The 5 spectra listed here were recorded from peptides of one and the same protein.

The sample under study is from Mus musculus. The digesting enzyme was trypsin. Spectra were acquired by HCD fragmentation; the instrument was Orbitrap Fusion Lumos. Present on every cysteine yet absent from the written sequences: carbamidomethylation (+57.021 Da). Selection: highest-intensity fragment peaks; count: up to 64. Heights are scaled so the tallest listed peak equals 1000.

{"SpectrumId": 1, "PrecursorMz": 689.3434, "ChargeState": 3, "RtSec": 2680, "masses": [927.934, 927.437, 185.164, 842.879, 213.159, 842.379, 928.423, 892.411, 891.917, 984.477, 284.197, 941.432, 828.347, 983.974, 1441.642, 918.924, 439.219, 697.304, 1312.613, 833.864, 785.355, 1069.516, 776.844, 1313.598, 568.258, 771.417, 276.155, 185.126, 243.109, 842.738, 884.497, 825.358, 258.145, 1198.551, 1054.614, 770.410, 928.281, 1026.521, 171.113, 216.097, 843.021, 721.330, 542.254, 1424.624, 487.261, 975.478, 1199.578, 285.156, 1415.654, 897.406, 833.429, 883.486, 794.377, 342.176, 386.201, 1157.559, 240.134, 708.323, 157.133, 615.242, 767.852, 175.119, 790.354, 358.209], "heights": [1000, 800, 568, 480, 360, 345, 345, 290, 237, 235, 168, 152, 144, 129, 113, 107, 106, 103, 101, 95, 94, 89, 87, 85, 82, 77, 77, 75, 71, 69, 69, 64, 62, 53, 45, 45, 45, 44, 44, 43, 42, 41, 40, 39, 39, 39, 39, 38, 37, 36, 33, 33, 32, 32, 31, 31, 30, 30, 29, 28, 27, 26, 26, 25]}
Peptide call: VLAVNQENEKLMEEYEK, 99%
Fragment assignments: 927.934: y15++ 13C, 927.437: y15++, 185.164: a2, 842.879: y13++ 13C, 213.159: b2, 842.379: y13++, 891.917: y14++, 984.477: y16++ 13C, 284.197: b3, 941.432: y7, 828.347: y6, 983.974: y16++, 1441.642: y11, 918.924: y15-NH3++, 439.219: y3, 697.304: y5, 1312.613: y10, 833.864: y13-NH3++, 785.355: y12++, 1069.516: y8, 776.844: y12-NH3++, 568.258: y4, 276.155: y2, 243.109: internal-NQ, 258.145: y2-H2O, 1198.551: y9, 171.113: internal-AV, 721.330: y11++, 1424.624: y11-NH3, 975.478: y16-NH3++, 285.156: internal-AVN, 342.176: internal-VNQ

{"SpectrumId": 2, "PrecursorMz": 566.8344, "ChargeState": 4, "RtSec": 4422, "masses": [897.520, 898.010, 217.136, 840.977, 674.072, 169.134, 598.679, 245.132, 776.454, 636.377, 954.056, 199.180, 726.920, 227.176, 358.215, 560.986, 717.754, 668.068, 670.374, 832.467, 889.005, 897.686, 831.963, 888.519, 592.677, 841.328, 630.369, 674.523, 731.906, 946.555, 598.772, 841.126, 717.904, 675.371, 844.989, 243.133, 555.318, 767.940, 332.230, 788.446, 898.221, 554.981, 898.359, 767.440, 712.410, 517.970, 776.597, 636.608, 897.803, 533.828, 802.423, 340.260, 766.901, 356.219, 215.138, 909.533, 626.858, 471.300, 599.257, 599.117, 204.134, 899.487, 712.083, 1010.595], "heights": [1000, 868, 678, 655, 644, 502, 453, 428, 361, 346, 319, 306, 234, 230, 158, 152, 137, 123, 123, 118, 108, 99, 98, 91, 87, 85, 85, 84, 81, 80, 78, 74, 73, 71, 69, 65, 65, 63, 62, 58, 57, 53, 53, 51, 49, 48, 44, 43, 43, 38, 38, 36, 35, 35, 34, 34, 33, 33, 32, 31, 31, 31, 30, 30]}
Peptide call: LMLLLEVISGERLPRPDKGK, 98%
Fragment assignments: 897.520: y16++, 217.136: a2, 840.977: y15++, 674.072: y18+++, 598.679: y16+++, 245.132: b2, 776.454: y14++, 636.377: y17+++, 954.056: y17++, 199.180: internal-LL-CO, 726.920: y13++, 227.176: internal-LL, 358.215: b3, 560.986: y15+++, 717.754: y19+++, 670.374: y12++, 832.467: y15-NH3++, 889.005: y16-NH3++, 831.963: y15-H2O++, 888.519: y16-H2O++, 717.904: y13-H2O++, 243.133: internal-LE, 767.940: y14-NH3++, 332.230: y3, 767.440: y14-H2O++, 517.970: y14+++, 533.828: y9++, 340.260: internal-LLL, 356.219: y9+++, 215.138: internal-LE-CO, 909.533: b16++, 626.858: y11++, 471.300: b4, 204.134: y2, 1010.595: y18++

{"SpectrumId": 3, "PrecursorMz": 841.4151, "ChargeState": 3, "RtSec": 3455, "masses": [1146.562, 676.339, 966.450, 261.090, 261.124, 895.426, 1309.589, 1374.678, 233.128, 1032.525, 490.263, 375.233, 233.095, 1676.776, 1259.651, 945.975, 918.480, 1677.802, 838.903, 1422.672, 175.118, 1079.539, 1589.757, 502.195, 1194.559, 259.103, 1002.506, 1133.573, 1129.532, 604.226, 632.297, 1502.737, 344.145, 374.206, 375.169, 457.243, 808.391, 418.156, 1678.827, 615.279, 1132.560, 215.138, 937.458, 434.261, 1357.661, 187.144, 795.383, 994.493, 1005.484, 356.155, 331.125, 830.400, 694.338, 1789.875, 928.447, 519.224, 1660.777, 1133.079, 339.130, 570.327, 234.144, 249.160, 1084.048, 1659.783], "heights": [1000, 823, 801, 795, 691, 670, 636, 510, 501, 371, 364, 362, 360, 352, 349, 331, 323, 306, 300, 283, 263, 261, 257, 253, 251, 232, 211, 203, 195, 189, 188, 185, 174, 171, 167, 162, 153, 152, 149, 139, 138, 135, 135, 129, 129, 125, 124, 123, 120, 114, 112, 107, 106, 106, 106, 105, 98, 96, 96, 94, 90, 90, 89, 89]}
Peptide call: SGNPYITLSSQDINNK[GG]WDTVR, 99%
Fragment assignments: 1146.562: y8, 676.339: y5, 261.124: internal-PY, 1374.678: y10, 233.128: internal-PY-CO, 1032.525: y7, 490.263: y4, 375.233: y3, 1676.776: y13, 1259.651: y9, 945.975: y15++, 918.480: y6, 838.903: y13++, 175.118: y1, 1589.757: y12, 502.195: b5-NH3, 259.103: b3, 1002.506: y16++, 1129.532: y8-NH3, 632.297: b6, 1502.737: y11, 374.206: internal-PYI, 418.156: internal-SSQD, 615.279: b6-NH3, 1132.560: y18++, 215.138: internal-IT, 937.458: y15-NH3++, 1357.661: y10-NH3, 187.144: internal-IT-CO, 795.383: y12++, 356.155: b4, 331.125: internal-SQD, 830.400: y13-NH3++, 1789.875: y14, 519.224: b5, 1660.777: y13-NH3 13C, 339.130: b4-NH3, 1084.048: y17++, 1659.783: y13-NH3
Apparently also in the isolation window: MEIDDLASNMETVSK, charge 2, m/z 841.88; its peaks: 234.144: y2, 261.090: b2, 434.261: y4, 604.226: b5, 694.338: y6, 808.391: y7, 966.450: y9, 1079.539: y10, 1194.559: y11, 1309.589: y12, 1422.672: y13

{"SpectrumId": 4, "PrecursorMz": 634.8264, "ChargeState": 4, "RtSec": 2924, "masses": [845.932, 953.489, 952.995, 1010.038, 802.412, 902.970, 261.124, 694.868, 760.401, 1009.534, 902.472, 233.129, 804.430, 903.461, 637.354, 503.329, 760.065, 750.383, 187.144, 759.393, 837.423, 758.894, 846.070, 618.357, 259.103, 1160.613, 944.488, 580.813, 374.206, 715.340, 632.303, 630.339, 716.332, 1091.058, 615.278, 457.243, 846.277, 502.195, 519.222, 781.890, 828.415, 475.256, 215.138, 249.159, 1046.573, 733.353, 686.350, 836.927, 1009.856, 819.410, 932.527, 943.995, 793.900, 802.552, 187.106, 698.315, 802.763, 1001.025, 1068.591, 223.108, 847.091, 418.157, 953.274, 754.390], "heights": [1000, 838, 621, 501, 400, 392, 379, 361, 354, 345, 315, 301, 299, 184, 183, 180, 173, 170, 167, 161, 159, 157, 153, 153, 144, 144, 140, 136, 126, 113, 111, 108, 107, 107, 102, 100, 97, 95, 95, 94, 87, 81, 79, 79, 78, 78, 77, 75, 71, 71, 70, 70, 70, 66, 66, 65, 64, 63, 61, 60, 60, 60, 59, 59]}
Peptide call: SGNPYITLSSQDINNKWDTVRK, 99%
Fragment assignments: 845.932: y14++, 953.489: y16++ 13C, 952.995: y16++, 1010.038: y17++ 13C, 802.412: y13++, 902.970: y15++ 13C, 261.124: internal-PY, 694.868: y11++, 760.401: y19+++ 13C, 1009.534: y17++, 902.472: y15++, 233.129: internal-PY-CO, 804.430: y6, 637.354: y10++, 503.329: y4, 760.065: y19+++, 750.383: y12-NH3++, 187.144: internal-IT-CO, 759.393: y12++ 13C, 837.423: y14-NH3++, 758.894: y12++, 618.357: y5, 259.103: b3, 1160.613: y9, 944.488: y16-NH3++, 580.813: y9++, 374.206: internal-PYI, 715.340: b7-H2O, 632.303: b6, 716.332: b7-NH3, 1091.058: y18++, 615.278: b6-NH3, 502.195: b5-NH3, 519.222: b5, 828.415: b8-H2O, 475.256: internal-PYIT, 215.138: internal-IT, 1046.573: y8, 733.353: b7, 686.350: y11-NH3++, 836.927: y14-H2O++, 932.527: y7, 943.995: y16-H2O++, 793.900: y13-NH3++, 1001.025: y17-NH3++, 418.157: internal-SSQD

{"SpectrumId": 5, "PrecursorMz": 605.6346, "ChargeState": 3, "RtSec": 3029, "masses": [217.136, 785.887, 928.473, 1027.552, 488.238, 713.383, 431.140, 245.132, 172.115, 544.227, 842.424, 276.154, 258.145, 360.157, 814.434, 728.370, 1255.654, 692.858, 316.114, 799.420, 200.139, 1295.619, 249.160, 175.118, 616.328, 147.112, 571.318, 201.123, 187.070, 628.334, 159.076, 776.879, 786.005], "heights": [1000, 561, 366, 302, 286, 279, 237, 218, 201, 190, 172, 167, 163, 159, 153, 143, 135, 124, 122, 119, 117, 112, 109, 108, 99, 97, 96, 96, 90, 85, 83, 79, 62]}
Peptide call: MLDAEDIVNTPKPDEK, 99%
Fragment assignments: 217.136: a2, 785.887: y14++, 928.473: y8, 1027.552: y9, 488.238: y4, 713.383: y6, 431.140: internal-DAED, 245.132: b2, 842.424: y15++, 276.154: y2, 258.145: y2-H2O, 360.157: b3, 814.434: y7, 728.370: y13++, 1255.654: y11, 692.858: y12++, 316.114: internal-DAE, 616.328: y5, 147.112: y1, 187.070: internal-DA, 628.334: y11++, 159.076: internal-DA-CO, 776.879: y14-H2O++

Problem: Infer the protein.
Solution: Alpha-actinin-3 (Actn3, O88990).

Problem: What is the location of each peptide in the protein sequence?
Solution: LMLLLEVISGERLPRPDKGK (78-97), MLDAEDIVNTPKPDEK (234-249), VLAVNQENEKLMEEYEK (278-294), SGNPYITLSSQDINNKWDTVR (601-621), SGNPYITLSSQDINNKWDTVRK (601-622).

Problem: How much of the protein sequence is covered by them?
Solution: Residue count: 75 covered of 900 total (8%).